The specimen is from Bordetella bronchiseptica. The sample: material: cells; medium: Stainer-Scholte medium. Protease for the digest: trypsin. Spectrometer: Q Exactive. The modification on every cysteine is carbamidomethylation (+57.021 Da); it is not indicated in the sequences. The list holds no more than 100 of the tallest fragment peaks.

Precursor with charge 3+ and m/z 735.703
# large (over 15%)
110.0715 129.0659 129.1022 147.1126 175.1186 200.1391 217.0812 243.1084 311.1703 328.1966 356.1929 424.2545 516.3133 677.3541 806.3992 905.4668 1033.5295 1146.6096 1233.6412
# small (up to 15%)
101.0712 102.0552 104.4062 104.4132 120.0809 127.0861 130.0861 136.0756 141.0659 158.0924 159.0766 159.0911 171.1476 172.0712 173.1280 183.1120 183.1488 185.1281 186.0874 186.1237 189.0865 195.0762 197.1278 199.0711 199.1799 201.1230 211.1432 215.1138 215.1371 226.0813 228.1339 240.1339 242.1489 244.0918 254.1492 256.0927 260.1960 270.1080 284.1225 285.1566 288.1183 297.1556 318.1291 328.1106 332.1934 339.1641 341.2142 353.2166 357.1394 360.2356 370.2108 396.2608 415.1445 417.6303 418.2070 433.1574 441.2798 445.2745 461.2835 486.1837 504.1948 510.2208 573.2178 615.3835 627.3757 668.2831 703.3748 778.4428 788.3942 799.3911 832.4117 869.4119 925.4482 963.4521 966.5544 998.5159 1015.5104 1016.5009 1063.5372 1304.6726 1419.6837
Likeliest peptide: AGNILSETDASLQVESETGKR
How sure: 0.99
Formula: C90H153N27O37 | Calculated mass: 2204.0921 Da | Intensity explained: 59% | Bond coverage: 13 of 20 | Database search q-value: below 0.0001 | Protein match: RNB-like protein (L490_4218, A0ABR4RIZ3) | Location: 13-33 | Precursor neutral mass: 2204.087 Da
Annotated peaks: 101.0712 [a2]; 102.0552 [Imm-E]; 129.0659 [b2]; 141.0659 [int(AS-18)]; 158.0924 [y1-17]; 159.0766 [int(AS)]; 172.0712 [int(GN)]; 173.1280 [int(LS-28)]; 175.1186 [y1]; 183.1120 [int(LS-18)]; 186.1237 [int(GK)]; 189.0865 [int(SE-28)]; 199.0711 [int(SE-18)]; 200.1391 [int(NI-28)]; 201.1230 [int(LS)]; 215.1138 [a3]; 217.0812 [int(SE)]; 226.0813 [b3-17]; 228.1339 [int(NI)]; 242.1489 [int(LQ)]; 243.1084 [b3]; 270.1080 [int(TDA-18)]; 285.1566 [int(GNI)]; 288.1183 [int(TDA)]; 318.1291 [int(SET)]; 328.1966 [a4]; 339.1641 [b4-17]; 356.1929 [b4]; 360.2356 [y3]; 433.1574 [int(SETD)]; 461.2835 [y4]; 677.3541 [y6]; 788.3942 [y7-18]; 806.3992 [y7]; 905.4668 [y8]; 925.4482 [y17(2+)]; 1015.5104 [y9-18]; 1016.5009 [y9-17]; 1033.5295 [y9]; 1146.6096 [y10]; 1233.6412 [y11]; 1304.6726 [y12]